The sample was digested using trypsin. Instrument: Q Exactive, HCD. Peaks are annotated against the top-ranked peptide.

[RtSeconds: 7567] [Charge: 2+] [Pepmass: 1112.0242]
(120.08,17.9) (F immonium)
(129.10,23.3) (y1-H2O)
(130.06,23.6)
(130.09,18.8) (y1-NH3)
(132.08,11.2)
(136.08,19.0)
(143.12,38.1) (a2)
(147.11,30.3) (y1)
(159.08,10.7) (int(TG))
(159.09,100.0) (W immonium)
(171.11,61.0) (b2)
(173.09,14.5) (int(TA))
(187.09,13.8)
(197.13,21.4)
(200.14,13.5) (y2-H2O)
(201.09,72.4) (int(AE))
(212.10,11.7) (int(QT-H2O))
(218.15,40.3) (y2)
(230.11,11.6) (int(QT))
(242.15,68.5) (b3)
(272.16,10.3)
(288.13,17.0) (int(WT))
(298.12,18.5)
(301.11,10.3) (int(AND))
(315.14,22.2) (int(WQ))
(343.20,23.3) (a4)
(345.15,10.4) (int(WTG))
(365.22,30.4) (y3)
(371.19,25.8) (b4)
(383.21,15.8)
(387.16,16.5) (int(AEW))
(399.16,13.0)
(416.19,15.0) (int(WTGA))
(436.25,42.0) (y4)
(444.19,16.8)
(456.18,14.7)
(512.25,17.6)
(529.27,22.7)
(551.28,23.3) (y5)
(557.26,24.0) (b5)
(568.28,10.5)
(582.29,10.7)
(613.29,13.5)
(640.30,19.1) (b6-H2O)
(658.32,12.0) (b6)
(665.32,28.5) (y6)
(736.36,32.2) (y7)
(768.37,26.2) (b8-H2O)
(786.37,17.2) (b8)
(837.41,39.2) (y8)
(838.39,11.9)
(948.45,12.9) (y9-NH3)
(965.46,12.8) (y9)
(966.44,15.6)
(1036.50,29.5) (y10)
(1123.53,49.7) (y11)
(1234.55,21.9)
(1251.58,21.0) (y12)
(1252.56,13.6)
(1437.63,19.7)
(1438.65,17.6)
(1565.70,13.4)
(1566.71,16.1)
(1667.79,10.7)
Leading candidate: GLAEWTGAWQSAQTANDAFAK
P(correct): 0.99
Formula: C99H143N27O32 | Monoisotopic mass: 2222.0392 Da | Error: -2.4 ppm | Matched intensity: 74% | Measured neutral mass: 2222.034 Da | Order not fixed by the main ion series: G1-L2, G7-A8